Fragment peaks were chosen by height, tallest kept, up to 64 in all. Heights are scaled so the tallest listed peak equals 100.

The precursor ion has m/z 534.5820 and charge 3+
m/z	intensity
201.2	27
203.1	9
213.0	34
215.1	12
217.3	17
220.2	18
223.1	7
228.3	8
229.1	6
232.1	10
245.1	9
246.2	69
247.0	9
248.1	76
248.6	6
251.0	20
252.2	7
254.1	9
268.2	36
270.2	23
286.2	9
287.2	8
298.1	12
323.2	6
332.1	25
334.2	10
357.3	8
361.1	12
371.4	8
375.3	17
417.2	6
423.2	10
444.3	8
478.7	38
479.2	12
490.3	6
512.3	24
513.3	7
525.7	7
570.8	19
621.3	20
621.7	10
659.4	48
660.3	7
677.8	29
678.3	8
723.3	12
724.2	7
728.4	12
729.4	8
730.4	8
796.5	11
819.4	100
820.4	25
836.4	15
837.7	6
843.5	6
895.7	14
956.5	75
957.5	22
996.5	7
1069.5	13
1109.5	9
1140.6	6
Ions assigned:
| m/z | ion |
|---|---|
| 246.2 | y2 +AR |
| 375.3 | y3 +E |
| 512.3 | y4 +H |
| 659.4 | y5 +F |
| 819.4 | y6 +C[Carbamidomethyl] |
| 956.5 | y7 +H |
| 478.7 | y7(2+) |
| 1069.5 | y8 +I |
| 1140.6 | y9 +A |
| 570.8 | y9(2+) |
| 621.3 | y10(2+) +T |
| 677.8 | y11(2+) +L |
| 248.1 | b2 +SC[Carbamidomethyl] |
| 361.1 | b3 +L |
| 228.3 | y2-H2O |
| 444.3 | b4-H2O |
| 220.2 | a2 |
| 357.3 | y3-H2O or y8(3+) |
| 513.3 | y4 iso1 |
| 660.3 | y5 iso1 |
| 820.4 | y6 iso1 |
| 957.5 | y7 iso1 |
Putative IDs:
  SC[Carbamidomethyl]LTAIHC[Carbamidomethyl]FHEAR	0.99
Elemental formula: C67H104N22O20S2
Calculated monoisotopic mass: 1600.7239 Da
Cleavages seen: 10 of 12
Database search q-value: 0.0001
Species: Homo sapiens
Precursor neutral mass: 1600.724 Da
Stretches of unproven order: S1-C2, A12-R13

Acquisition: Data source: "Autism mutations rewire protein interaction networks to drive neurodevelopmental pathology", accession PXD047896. The sample was sourced from Homo sapiens. The study maps protein-protein interactions of 100 high-confidence autism risk genes and of patient-derived missense variants by affinity purification-mass spectrometry in HEK293T cells, with follow-up in Xenopus and human forebrain organoids. Protein abundance was also measured after knockdown in neural progenitor cells. The sample: method: Orbitrap Fusion Lumos, label-free. Proteins were digested with trypsin. Fragmentation = HCD. Fragments were measured at unit resolution, so match them within 0.5 m/z.